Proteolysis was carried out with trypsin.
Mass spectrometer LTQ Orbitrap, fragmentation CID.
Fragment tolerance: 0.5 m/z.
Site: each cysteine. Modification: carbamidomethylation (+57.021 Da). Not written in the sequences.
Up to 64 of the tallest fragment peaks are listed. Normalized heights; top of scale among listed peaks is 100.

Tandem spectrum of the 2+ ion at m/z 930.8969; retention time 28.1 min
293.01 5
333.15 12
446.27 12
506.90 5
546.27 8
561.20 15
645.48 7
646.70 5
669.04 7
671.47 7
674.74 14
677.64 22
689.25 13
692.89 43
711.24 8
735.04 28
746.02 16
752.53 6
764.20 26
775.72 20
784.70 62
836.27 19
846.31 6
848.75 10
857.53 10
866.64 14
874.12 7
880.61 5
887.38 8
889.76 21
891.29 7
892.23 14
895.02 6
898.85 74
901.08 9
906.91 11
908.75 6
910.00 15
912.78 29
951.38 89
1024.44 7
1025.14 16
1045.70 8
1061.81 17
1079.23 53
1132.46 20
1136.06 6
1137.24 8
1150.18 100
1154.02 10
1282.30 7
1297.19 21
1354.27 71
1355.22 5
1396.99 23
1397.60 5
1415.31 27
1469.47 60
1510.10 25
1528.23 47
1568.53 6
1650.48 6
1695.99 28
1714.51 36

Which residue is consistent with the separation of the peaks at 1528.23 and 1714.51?
The step is 186.28; tryptophan (W) has residue mass 186.08 and matches it.

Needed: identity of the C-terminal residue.
It is lysine (K).

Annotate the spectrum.
333.15: y2; 446.27: y3; 561.20: y4; 689.25: y5; 836.27: y6; 951.38: y7; 1079.23: y8; 1150.18: y9; 1297.19: y10; 1354.27: y11; 677.64: y11(2+); 1469.47: y12; 735.04: y12(2+); 1568.53: y13; 784.70: y13(2+); 866.64: y14(2+); 293.01: b2; 506.90: b4; 711.24: b6; 910.00: b8; 1025.14: b9; 1415.31: b12; 1528.23: b13; 1714.51: b14; 775.72: y13-H2O(2+); 692.89: b6-H2O; 764.20: b7-H2O; 892.23: b8-H2O; 1154.02: b10-H2O; 1282.30: b11-H2O; 1355.22: y11 M+1

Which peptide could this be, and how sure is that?
EYVDGM[+15.9949]AQDM[+15.9949]QDLWK
Certainty: 99%
Not ruled out: none in contention